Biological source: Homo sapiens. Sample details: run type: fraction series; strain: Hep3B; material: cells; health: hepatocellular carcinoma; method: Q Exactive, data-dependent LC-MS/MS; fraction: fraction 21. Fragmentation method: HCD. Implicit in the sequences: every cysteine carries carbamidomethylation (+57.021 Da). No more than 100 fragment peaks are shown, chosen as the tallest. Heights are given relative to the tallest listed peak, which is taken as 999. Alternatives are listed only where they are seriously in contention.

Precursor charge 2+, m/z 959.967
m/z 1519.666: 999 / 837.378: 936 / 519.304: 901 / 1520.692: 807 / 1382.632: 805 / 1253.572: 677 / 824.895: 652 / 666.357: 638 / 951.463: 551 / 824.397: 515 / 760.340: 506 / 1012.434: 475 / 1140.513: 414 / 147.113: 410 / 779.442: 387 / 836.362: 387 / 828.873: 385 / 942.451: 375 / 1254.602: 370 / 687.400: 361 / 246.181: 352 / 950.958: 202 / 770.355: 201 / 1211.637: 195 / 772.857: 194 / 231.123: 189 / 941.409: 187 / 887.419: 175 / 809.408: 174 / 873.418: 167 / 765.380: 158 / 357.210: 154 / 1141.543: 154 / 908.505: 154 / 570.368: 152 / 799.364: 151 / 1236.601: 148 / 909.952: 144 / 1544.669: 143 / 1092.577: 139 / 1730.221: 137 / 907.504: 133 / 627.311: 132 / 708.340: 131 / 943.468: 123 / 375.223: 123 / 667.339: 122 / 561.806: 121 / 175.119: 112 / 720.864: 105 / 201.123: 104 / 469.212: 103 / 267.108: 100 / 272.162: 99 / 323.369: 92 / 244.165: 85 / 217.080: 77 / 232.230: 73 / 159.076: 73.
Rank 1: TGIKHELQANCYEEVK
Confidence: 99%
Modifications: only the fixed ones; Theoretical neutral mass: 1917.9255 Da; Share of listed intensity explained: 67%; Bonds covered: 14 of 15; Organism: Homo sapiens
Identified fragments:
ion	m/z
y_1	147.11
b_2	159.08
a_3	244.17
y_2	246.18
int(HE)	267.11
b_3	272.16
y_3-H2O	357.21
y_3	375.22
b_5-H2O	519.30
b_6	666.36
y_5	667.34
b_12++	708.34
y_12++	760.34
b_13++	772.86
b_7	779.44
y_13++	824.40
y_13++ isotope	824.90
b_14-NH3++	828.87
b_14++	837.38
b_8	907.50
b_8 isotope	908.51
y_7	941.41
precursor-H2O++	950.96
precursor-NH3++	951.46
y_8	1012.43
b_10	1092.58
y_9	1140.51
y_10	1253.57
y_11	1382.63
y_12	1519.67